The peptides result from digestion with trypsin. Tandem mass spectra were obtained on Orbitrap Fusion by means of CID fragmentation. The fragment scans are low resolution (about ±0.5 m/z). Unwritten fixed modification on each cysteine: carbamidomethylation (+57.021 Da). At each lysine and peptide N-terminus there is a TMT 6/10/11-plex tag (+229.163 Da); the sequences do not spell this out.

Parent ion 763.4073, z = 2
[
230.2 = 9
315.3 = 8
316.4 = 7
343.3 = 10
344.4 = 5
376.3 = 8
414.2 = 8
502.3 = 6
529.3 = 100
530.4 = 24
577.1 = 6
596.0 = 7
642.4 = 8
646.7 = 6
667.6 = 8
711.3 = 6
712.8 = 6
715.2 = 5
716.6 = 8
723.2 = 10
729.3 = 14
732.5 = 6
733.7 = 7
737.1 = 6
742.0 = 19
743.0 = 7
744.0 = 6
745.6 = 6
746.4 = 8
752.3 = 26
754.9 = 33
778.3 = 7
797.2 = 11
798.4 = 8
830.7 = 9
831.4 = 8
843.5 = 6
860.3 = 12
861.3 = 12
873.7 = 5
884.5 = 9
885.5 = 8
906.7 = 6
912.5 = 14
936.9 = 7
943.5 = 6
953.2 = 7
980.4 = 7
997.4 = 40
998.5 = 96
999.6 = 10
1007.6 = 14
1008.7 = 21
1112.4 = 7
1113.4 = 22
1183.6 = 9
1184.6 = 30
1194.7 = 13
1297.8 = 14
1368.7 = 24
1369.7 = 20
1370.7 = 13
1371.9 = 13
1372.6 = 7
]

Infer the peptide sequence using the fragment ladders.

The precursor at m/z 763.4073, charge 2+, has a neutral mass of 1524.800 Da.

y series, C-terminal residue first, counted from water plus a proton (19.018):
y(n) 797.2: +778.2 = an unread stretch
y(n) 884.5: +87.3 = S
y(n) 997.4: +112.9 = L/I
y(n) 1112.4: +115.0 = D
y(n) 1183.6: +71.2 = A
From: last y ion; to: whole peptide (MH+); difference: 342.2 = L/I with the terminal +229.16

In the b series, reading runs from the N-terminus and begins at a proton (1.007):
b1 343.3: +342.3 = L/I with the terminal +229.16
b2 414.2: +70.9 = A
b3 529.3: +115.1 = D
b4 642.4: +113.1 = L/I
b5 729.3: +86.9 = S
b6 860.3: +131.0 = M
b7 1007.6: +147.3 = F
Gap from the last b ion to MH+ - H2O: 500.2 = an unread stretch

Combined: LADLSMF(500.2 Da). These steps give only the mass of each gap. Read L as L or I.

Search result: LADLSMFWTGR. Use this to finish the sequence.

- WTGR: calculated 500.250, observed 500.2
The peptide's calculated mass is 1524.796 Da.

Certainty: high
Identified fragments: b3 = 529.3, y8 = 997.4, b3 M+1 = 530.4, b5 = 729.3, b7 = 1007.6, b6 = 860.3, y6 = 797.2, b1 = 343.3, y10 = 1183.6, y7 = 884.5, a1 = 315.3, b4 = 642.4, b2 = 414.2, y9 = 1112.4, y8-NH3 = 980.4, y4-NH3 = 502.3, b5-H2O = 711.3